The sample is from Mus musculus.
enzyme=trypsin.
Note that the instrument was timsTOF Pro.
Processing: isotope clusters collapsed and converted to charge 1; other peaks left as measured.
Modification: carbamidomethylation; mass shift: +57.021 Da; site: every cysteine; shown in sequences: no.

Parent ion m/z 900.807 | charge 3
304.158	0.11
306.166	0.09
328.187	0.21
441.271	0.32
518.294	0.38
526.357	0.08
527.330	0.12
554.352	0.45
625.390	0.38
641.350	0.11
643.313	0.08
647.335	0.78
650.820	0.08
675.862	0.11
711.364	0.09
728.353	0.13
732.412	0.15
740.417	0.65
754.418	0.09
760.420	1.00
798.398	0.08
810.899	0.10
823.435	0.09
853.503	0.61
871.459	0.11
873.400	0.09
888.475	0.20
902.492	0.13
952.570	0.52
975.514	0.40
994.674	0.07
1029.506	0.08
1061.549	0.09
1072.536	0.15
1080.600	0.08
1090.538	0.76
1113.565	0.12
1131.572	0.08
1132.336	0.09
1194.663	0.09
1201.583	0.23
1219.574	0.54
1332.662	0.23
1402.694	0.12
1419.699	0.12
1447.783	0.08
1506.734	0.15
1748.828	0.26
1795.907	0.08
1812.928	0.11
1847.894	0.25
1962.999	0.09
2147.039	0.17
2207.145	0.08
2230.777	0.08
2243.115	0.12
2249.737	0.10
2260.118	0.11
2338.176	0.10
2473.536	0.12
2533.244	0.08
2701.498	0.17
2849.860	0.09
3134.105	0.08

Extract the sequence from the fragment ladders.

The 3+ precursor ion, m/z 900.807, has neutral mass 2699.399 Da.

y ions in order from the C-terminus, measured from water plus a proton (19.018):
y2 304.158: +285.140 = a gap that could be E + R, or V + W
y? 518.294: +214.136 = a gap that could be L/I + T
y? 647.335: +129.041 = E
y? 760.420: +113.085 = L/I
y? 888.475: +128.055 = Q
y? 975.514: +87.039 = S
y? 1090.538: +115.024 = D
y? 1219.574: +129.036 = E
y? 1332.662: +113.088 = L/I
y? 1419.699: +87.037 = S
y? 1506.734: +87.035 = S
y? 1748.828: +242.094 = a gap that could be N + Q
y? 1847.894: +99.066 = V
y? 2147.039: +299.145 = a gap that could be L/I + W
y? 2260.118: +113.079 = L/I
MH+ - last y ion: 440.29 = a gap of unknown composition

The b-ion series, read from the N-terminus, with a start of 1.007 (one proton):
b? 328.187: +327.180 = a gap of unknown composition
b? 441.271: +113.084 = L/I
b? 554.352: +113.081 = L/I
b? 625.390: +71.038 = A
b? 740.417: +115.027 = D
b? 853.503: +113.086 = L/I
b? 952.570: +99.067 = V
b? 1194.663: +242.093 = a gap that could be N + Q
b? 1812.928: +618.265 = a gap of unknown composition

The steps fix [gap 327.180]LLADLV[gap 242.093]SSLEDSQLE[gap 214.136][gap 285.140], where a mass stands for residues that they leave open. I and L are not distinguished.

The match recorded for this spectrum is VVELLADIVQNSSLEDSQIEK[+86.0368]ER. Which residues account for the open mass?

327.180 = VVE (calculated 327.179)
242.093 = QN (calculated 242.102)
214.136 = K[+86.0368] (calculated 214.132)
285.140 = ER (calculated 285.144)
Its calculated mass is 2699.387 Da, and the precursor gives 2699.399.

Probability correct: 90%
Fragment annotation: 304.158 = y2; 328.187 = b3; 441.271 = b4; 518.294 = y3; 526.357 = a5; 554.352 = b5; 625.390 = b6; 647.335 = y4; 740.417 = b7; 760.420 = y5; 810.899 = y13++; 853.503 = b8; 871.459 = y6-NH3; 888.475 = y6; 952.570 = b9; 975.514 = y7; 1029.506 = y17-H2O++; 1072.536 = y8-H2O; 1090.538 = y8; 1194.663 = b11; 1201.583 = y9-H2O; 1219.574 = y9; 1332.662 = y10; 1419.699 = y11; 1506.734 = y12; 1748.828 = y14; 1795.907 = b17-NH3; 1812.928 = b17; 1847.894 = y15; 2147.039 = y18; 2243.115 = y19-NH3; 2260.118 = y19